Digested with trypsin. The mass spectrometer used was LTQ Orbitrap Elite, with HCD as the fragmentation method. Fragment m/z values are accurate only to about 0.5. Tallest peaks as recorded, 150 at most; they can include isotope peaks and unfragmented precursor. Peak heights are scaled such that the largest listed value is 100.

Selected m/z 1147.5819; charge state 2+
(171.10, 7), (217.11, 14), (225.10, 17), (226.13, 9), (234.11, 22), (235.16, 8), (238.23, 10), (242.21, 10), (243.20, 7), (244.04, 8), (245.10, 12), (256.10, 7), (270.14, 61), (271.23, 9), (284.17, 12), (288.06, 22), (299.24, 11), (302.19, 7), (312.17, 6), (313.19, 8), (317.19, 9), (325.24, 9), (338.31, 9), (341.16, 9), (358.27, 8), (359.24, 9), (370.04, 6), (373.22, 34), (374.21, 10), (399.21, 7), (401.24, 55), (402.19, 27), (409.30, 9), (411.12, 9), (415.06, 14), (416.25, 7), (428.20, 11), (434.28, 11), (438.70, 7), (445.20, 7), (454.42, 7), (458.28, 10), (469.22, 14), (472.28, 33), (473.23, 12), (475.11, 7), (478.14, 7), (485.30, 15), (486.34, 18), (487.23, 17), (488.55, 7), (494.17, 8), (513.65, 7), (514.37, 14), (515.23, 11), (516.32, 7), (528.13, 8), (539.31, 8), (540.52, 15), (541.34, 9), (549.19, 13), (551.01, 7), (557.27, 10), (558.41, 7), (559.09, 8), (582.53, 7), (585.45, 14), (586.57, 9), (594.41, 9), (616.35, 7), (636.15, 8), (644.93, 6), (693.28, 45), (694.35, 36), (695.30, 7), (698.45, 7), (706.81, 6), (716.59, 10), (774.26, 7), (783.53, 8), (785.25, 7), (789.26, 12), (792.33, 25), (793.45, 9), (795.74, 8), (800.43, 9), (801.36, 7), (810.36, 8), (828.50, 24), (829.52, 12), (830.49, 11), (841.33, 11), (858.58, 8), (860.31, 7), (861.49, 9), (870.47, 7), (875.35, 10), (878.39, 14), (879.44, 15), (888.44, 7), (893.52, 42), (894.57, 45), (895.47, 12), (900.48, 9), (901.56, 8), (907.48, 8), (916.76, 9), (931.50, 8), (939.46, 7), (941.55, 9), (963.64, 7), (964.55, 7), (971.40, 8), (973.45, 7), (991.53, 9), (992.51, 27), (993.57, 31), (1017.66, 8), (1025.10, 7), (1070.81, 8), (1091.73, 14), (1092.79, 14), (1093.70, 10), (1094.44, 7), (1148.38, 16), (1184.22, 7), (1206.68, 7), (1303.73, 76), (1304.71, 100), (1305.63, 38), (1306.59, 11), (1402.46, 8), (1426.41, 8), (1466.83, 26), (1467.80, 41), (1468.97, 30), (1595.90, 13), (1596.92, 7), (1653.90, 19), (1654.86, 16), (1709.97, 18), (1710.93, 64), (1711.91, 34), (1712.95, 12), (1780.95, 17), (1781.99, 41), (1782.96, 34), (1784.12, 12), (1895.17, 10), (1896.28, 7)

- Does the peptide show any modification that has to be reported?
  The answer is no.

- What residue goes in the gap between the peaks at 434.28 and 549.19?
  A gap of 114.91 fits aspartate (D), residue mass 115.03.

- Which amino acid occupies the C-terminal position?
  K, lysine.

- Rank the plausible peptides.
  IGVMIAGGEYPDVVTVGSDTVSK, probability 99%

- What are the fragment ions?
  171.10 b2+ | 217.11 y2-NH3+ | 234.11 y2+ | 242.21 a3+ | 270.14 b3+ | 373.22 a4+ | 401.24 b4+ | 434.28 y4+ | 486.34 a5+ | 514.37 b5+ | 549.19 y5+ | 557.27 a6+ | 585.45 b6+ | 636.15 y6+ | 693.28 y7+ | 774.26 y8-H2O+ | 792.33 y8+ | 793.45 y8+ M+1 | 800.43 a9+ | 810.36 b9-H2O+ | 828.50 b9+ | 829.52 b9+ M+1 | 893.52 y9+ | 963.64 a10+ | 973.45 b10-H2O+ | 991.53 b10+ | 992.51 y10+ | 1091.73 y11+ | 1206.68 y12+ | 1303.73 y13+ | 1466.83 y14+ | 1595.90 y15+ | 1596.92 y15+ M+1 | 1709.97 y17+ | 1780.95 y18+